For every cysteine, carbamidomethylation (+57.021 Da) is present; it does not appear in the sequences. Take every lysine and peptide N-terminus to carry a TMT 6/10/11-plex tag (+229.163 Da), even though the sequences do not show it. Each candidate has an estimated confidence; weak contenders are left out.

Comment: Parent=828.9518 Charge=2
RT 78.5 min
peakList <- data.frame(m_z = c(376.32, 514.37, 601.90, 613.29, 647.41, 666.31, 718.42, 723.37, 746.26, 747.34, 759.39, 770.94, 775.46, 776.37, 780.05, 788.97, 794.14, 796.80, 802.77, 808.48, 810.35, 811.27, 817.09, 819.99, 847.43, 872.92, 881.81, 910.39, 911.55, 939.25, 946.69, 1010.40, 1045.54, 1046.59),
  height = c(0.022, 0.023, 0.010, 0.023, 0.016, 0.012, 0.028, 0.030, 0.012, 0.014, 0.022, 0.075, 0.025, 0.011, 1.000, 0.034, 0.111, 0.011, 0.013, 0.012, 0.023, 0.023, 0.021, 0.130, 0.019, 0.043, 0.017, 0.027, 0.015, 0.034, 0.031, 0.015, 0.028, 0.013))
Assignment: S(ph)QSVVEAGTLK
Reliability: tentative
Runners-up: SQS(ph)VVEAGTLK (tentative)
From protein: Clavesin-1 (Clvs1, Q9D4C9) | Position in protein: 327-337 | Observed mass: 1655.889 Da
Identified fragments (first sequence):
  376.32 y1
  613.29 b4-H3PO4
  647.41 y4
  718.42 y5
  780.05 prec-H3PO4++
  810.35 b5
  819.99 prec-H2O++
  939.25 b6
  1010.40 b7
  1045.54 y8
  1046.59 y8 iso1

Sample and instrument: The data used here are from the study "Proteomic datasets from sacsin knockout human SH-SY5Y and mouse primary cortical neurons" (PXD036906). Source organism: Mus musculus. Digested with trypsin. The technique used to fragment the peptides was CID. Fragments were measured at unit resolution, so match them within 0.5 m/z.